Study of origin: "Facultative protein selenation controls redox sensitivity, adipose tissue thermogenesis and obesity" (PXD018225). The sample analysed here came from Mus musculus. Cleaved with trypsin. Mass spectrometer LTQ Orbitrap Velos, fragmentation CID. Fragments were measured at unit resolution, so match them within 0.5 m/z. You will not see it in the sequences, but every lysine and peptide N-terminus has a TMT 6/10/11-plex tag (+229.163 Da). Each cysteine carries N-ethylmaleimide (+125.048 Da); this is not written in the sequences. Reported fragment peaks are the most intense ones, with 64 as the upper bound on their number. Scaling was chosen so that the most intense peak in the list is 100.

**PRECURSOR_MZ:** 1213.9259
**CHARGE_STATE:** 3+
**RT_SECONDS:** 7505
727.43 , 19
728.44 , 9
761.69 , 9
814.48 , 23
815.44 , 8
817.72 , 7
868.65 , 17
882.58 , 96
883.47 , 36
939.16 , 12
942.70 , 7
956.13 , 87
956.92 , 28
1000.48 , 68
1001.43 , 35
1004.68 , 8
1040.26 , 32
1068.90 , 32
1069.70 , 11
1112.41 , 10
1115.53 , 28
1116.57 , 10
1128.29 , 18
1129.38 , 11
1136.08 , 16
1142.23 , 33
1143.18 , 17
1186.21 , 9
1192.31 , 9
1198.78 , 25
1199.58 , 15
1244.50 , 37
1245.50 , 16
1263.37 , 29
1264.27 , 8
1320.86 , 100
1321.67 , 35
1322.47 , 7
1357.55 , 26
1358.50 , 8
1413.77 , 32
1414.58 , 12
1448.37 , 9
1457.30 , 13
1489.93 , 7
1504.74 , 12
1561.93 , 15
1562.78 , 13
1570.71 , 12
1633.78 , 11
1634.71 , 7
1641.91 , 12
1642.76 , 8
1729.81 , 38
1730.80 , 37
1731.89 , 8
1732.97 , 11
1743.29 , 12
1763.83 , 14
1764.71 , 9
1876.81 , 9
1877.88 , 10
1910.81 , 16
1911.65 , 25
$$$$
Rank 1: QFRPPMGSYCLEFPAGFIEDGESPEAAALR 0.99
Modified residues: only the fixed ones
Theoretical neutral mass: 3638.7377 Da
Backbone bonds with an ion: 15 of 29
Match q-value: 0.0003
Source protein: ADP-sugar pyrophosphatase (Nudt5, Q9JKX6)
Location: 81-110
Protein's organism: Mus musculus
Precursor neutral mass: 3638.756 Da
Residues whose order the peaks leave open: F2-R3, P4-L11, G21-E22, P24-E25, A26-R30
Fragment assignments:
* 727.43 = y7
* 814.48 = y8
* 1000.48 = y10
* 1115.53 = y11
* 1244.50 = y12
* 1357.55 = y13
* 1504.74 = y14
* 1729.81 = y17
* 1876.81 = y18
* 939.16 = y18 2+
* 1489.93 = y27 2+
* 1641.91 = y29 2+
* 817.72 = b11 2+
* 1763.83 = b12
* 882.58 = b12 2+
* 1910.81 = b13
* 956.13 = b13 2+
* 1004.68 = b14 2+
* 1040.26 = b15 2+
* 1068.90 = b16 2+
* 1142.23 = b17 2+
* 1198.78 = b18 2+
* 1263.37 = b19 2+
* 1320.86 = b20 2+
* 1413.77 = b22 2+
* 1457.30 = b23 2+
* 1570.71 = b25 2+
* 1448.37 = b23-H2O 2+
* 728.44 = y7 iso1
* 815.44 = y8 iso1
* 1001.43 = y10 iso1
* 1116.57 = y11 iso1
* 1245.50 = y12 iso1
* 1358.50 = y13 iso1
* 1730.80 = y17 iso1
* 1764.71 = b12 iso1
* 1877.88 = y18 iso1